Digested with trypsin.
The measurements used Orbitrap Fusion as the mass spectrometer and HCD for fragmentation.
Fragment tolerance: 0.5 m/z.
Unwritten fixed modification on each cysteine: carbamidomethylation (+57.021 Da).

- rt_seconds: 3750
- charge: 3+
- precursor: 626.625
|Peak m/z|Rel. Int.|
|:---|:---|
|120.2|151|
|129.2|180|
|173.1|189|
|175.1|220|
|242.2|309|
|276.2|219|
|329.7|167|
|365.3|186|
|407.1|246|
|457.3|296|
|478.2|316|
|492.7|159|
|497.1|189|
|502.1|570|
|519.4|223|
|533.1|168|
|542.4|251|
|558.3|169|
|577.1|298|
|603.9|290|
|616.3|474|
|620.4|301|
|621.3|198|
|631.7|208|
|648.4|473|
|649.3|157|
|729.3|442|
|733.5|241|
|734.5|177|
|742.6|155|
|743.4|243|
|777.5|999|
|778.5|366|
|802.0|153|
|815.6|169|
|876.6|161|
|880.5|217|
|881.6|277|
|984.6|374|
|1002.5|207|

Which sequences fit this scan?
{"DHAEYLGDTVEAVAMEK": "firm, 99%"}

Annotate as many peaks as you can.
- y1-H2O+, 129.2
- y2+, 276.2
- b6++, 365.3
- y3+, 407.1
- y4+, 478.2
- b9-H2O++, 492.7
- b9++, 502.1
- b10-H2O++, 542.4
- y5+, 577.1
- y12++, 631.7
- y6+, 648.4
- y6+ isotope, 649.3
- b6+, 729.3
- y7+, 777.5
- y7+ isotope, 778.5
- b15++, 802.0
- y8+, 876.6
- b9+, 1002.5

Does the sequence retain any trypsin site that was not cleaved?
It has none.